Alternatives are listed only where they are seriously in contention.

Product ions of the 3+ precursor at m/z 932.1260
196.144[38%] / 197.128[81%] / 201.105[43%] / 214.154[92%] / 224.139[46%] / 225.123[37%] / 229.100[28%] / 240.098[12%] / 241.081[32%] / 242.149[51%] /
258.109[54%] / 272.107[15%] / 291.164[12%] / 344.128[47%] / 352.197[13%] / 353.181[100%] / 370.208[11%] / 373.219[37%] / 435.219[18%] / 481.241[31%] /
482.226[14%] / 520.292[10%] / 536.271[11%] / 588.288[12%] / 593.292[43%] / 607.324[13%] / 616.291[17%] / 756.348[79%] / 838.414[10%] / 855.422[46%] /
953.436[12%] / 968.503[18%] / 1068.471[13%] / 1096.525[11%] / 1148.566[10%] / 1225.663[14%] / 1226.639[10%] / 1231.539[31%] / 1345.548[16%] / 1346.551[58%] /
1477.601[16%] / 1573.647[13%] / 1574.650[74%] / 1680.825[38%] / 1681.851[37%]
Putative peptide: QLQEPAYFHPDKDGSLLVYGTSGSGK
Match confidence: fairly confident, 90%
Runners-up: none in contention
Modified residues: none; Molecular formula: C125H188N32O41; Theoretical neutral mass: 2793.3610 Da; Share of listed intensity explained: 53%; Bonds covered: 12 of 25; Residues whose order the peaks leave open: Q1-L2, P5-H9, P10-D13, G14-L16, S22-G23, S24-K26
Peak assignments: 214.154 a(2), 224.139 b(2)-H2O, 225.123 b(2)-NH3, 240.098 int. QE-H2O, 242.149 b(2), 258.109 int. QE, 291.164 y(3), 352.197 b(3)-H2O, 353.181 b(3)-NH3, 370.208 b(3), 435.219 y(5), 481.241 b(4)-H2O, 482.226 b(4)-NH3, 536.271 y(6), 593.292 y(7), 756.348 y(8), 855.422 y(9), 968.503 y(10), 1096.525 b(9)-H2O, 1148.566 y(22)^2+, 1225.663 y(13), 1680.825 y(17)

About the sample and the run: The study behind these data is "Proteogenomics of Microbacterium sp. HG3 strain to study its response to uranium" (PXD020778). Sample from Microbacterium sp. Experimental condition: strain: HG3. Digestion protease: trypsin. Acquisition was done on Q Exactive HF.